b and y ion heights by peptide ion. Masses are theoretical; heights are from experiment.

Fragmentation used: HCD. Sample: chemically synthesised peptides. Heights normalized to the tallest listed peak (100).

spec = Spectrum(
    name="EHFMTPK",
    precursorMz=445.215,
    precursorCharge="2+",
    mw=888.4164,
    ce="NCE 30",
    peak_mz=np.array([244.166, 623.322, 380.694, 267.109, 345.213, 414.177, 147.113, 476.254, 646.265, 545.218, 760.381]),
    RelativeIntensity=np.array([100, 79, 53, 50, 29, 22, 20, 15, 9, 7, 2]),
    ion=["y2", "y5", "y6++", "b2", "y3", "b3", "y1", "y4", "b5", "b4", "y6"]
)

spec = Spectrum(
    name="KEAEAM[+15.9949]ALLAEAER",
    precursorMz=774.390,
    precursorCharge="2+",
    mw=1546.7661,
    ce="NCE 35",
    peak_mz=np.array([872.484, 688.362, 175.119, 575.278, 801.446, 375.199, 329.182, 258.145, 1090.556, 504.241, 1019.519, 1290.636, 458.225, 529.262, 1219.599, 304.162, 747.334, 860.418, 1419.678, 676.297, 973.502, 374.171, 430.713, 1044.539]),
    RelativeIntensity=np.array([100, 77, 65, 63, 63, 48, 28, 24, 24, 21, 20, 19, 17, 17, 11, 8, 8, 8, 7, 5, 5, 3, 3, 3]),
    ion=["y8", "y6", "y1", "y5", "y7", "y3", "b3", "b2", "y10", "y4", "y9", "y12", "b4", "b5", "y11", "y2", "b7", "b8", "y13", "b6", "b9", "b7++", "b8++", "b10"]
)

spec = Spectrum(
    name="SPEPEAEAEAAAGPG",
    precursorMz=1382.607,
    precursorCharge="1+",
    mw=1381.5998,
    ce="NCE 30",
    peak_mz=np.array([1082.464, 940.389, 1011.427, 740.310, 811.347, 1153.501, 611.267, 314.135, 540.230, 1210.522, 185.092]),
    RelativeIntensity=np.array([100, 97, 58, 56, 50, 47, 44, 42, 25, 25, 14]),
    ion=["b11", "b9", "b10", "b7", "b8", "b12", "b6", "b3", "b5", "b13", "b2"]
)

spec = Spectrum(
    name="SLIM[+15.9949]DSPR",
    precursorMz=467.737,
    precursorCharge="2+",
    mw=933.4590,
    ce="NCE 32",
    peak_mz=np.array([621.266, 734.350, 201.123, 474.231, 367.679, 359.204, 272.172, 314.207, 311.137, 175.119, 424.221, 461.243]),
    RelativeIntensity=np.array([100, 59, 57, 53, 43, 41, 10, 9, 8, 5, 3, 1]),
    ion=["y5", "y6", "b2", "y4", "y6++", "y3", "y2", "b3", "y5++", "y1", "y7++", "b4"]
)